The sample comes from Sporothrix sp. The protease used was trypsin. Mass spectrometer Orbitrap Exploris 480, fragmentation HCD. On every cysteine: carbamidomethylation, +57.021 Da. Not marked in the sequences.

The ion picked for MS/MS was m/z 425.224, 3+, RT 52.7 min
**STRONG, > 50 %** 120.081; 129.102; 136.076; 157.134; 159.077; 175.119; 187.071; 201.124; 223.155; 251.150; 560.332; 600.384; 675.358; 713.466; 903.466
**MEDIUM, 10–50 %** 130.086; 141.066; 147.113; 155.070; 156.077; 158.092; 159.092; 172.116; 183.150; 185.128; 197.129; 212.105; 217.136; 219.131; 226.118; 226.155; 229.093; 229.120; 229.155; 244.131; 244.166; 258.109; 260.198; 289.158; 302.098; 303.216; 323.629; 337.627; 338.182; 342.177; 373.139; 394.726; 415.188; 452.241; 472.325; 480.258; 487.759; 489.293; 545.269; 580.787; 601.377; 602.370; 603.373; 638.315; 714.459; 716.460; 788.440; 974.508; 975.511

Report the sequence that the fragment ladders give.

The precursor is at m/z 425.224, its charge is 3+, and its neutral mass is 1272.650 Da.

y series | from C-terminus | start H2O + H+ (19.018):
y1 175.119: +156.101 = R
y2 303.216: +128.097 = K
y3 489.293: +186.077 = W
y4 560.332: +71.039 = A
y5 675.358: +115.026 = D
y6 788.440: +113.082 = L/I
y7 903.466: +115.026 = D
y8 974.508: +71.042 = A
Step from the last y ion to MH+: 299.15 = a gap, perhaps L/I + W

That gives (299.15 Da)ADLDAWKR; these steps do not settle the rest. Any L could be I.

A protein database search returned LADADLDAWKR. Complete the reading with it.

Gap 299.15 -> LAD (299.148)
The whole peptide comes to 1272.646 Da, against 1272.650 measured.

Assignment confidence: very high
Interpreted peaks: 175.12 -> y1, 303.22 -> y2, 489.29 -> y3, 560.33 -> y4, 675.36 -> y5, 338.18 -> y5(2+), 788.44 -> y6, 394.73 -> y6(2+), 903.47 -> y7, 452.24 -> y7(2+), 974.51 -> y8, 487.76 -> y8(2+), 545.27 -> y9(2+), 580.79 -> y10(2+), 185.13 -> b2, 158.09 -> y1-17, 157.13 -> a2, 258.11 -> internal ADA, 302.10 -> internal DAD, 159.09 -> Imm-W, 975.51 -> y8 M+1